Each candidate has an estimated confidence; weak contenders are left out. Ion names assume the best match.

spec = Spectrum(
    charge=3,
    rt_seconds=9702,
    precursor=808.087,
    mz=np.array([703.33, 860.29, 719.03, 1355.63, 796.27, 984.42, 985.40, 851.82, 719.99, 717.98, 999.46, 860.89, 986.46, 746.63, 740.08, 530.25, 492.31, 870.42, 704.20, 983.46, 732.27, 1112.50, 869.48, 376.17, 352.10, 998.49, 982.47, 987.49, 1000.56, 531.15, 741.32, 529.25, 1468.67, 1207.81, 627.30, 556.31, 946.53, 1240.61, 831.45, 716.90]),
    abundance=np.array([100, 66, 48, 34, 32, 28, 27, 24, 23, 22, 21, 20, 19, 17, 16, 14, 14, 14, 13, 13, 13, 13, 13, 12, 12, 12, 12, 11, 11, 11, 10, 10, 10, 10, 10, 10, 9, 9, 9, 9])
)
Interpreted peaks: y1 at 376.17, y4 at 703.33, y5 at 831.45, b13(2+) at 740.08, b14(2+) at 796.27, b15(2+) at 860.29, y4 M+1 at 704.20
Likeliest peptide: NLPEDAIHTMIENLQPETK[TMT6plex] (0.85)
Modifications: a TMT 6/10/11-plex tag on K19; Molecular formula: C102[13C]4H173N26[15N]O35S; Calculated mass: 2421.2413 Da; Explained intensity: 32%; Cleavages seen: 4 of 18; Organism: Homo sapiens; Observed mass: 2421.239 Da

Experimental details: This one is from Homo sapiens. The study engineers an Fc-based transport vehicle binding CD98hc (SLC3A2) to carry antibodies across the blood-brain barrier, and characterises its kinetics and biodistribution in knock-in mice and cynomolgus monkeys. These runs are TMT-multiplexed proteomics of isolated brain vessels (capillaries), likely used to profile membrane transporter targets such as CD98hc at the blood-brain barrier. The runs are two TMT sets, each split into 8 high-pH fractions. Enzyme used for proteolysis: trypsin. Measured on Orbitrap Fusion (CID). Fragment masses are of low resolution, good to about 0.5 m/z.